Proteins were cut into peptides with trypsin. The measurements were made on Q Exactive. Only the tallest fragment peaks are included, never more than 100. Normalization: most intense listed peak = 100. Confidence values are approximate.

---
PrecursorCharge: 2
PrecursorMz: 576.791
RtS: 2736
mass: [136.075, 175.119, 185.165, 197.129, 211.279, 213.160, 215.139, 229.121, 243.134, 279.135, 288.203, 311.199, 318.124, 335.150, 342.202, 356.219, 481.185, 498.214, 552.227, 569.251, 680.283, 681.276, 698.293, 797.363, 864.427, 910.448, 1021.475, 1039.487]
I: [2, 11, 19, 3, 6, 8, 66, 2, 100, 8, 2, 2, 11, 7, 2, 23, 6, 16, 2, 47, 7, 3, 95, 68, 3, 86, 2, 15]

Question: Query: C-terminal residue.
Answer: The residue is arginine (R).

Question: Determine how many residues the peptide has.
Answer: It contains 9 residues.

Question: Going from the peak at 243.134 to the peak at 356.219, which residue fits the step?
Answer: Taking the difference yields 113.085, in agreement with leucine or isoleucine (L/I), residue mass 113.084.

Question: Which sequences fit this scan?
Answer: LELVEAYC(cam)R
P(correct): 0.99

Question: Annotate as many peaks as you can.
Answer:
y1: 175.119
y2: 335.150
y3: 498.214
y4: 569.251
y5: 698.293
y6: 797.363
y7: 910.448
y8: 1039.487
b2: 243.134
b3: 356.219
y2-NH3: 318.124
y3-NH3: 481.185
y4-NH3: 552.227
y5-H2O: 680.283
y8-H2O: 1021.475
a2: 215.139
int LV-CO: 185.165
int LV: 213.160
int ELV: 342.202
Imm-Y: 136.075

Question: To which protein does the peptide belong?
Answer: Aconitate hydratase (acnA, Q57FS8), residues 339 to 347.

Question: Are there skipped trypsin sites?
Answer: No missed cleavages.